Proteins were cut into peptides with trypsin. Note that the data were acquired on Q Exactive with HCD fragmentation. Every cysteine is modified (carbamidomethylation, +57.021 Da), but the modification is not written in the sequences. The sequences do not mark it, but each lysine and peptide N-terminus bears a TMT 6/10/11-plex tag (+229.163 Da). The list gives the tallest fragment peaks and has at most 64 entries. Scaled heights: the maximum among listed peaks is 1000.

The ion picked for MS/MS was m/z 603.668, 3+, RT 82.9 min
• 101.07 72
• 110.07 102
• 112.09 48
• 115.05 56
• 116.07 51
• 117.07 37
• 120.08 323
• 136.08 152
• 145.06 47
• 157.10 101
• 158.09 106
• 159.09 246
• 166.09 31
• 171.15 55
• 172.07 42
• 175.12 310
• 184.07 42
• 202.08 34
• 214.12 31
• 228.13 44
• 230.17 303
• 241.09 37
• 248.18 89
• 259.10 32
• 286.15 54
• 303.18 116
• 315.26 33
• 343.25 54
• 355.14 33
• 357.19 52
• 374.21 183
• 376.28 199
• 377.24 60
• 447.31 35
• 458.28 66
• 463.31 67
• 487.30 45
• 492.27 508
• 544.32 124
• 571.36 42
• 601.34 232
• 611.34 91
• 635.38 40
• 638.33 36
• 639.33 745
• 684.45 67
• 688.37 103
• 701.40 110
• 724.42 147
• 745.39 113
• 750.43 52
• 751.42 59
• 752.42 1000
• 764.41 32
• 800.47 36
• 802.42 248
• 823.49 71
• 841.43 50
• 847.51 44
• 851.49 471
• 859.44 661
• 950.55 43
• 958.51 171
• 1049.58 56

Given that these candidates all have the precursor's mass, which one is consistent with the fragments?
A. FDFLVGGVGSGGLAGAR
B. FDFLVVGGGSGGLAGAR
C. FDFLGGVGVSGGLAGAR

Answer: B
The b and y ion matches total 14 for A, 17 for B and 11 for C.

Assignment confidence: 0.99
Marked peaks:
mz,ion
112.09,immonium R-NH3
115.05,int(GG)
117.07,int(GS-CO)
120.08,immonium F
145.06,int(GS)
157.10,int(VG)
158.09,y1-NH3+
172.07,int(GGG)
175.12,y1+
184.07,int(GGS-H2O)
202.08,int(GGS)
214.12,int(VGG)
228.13,int(GGL)
230.17,whole tag
259.10,int(GGGS)
286.15,y3-NH3+
303.18,y3+
357.19,y4-NH3+
374.21,y4+
377.24,b1+
487.30,y5+
492.27,b2+
544.32,y6+
601.34,y7+
611.34,a3+
639.33,b3+
688.37,y8+
724.42,a4+
745.39,y9+
752.42,b4+
802.42,y10+
823.49,a5+
841.43,y11-H2O+
851.49,b5+
859.44,y11+
950.55,b6+
958.51,y12+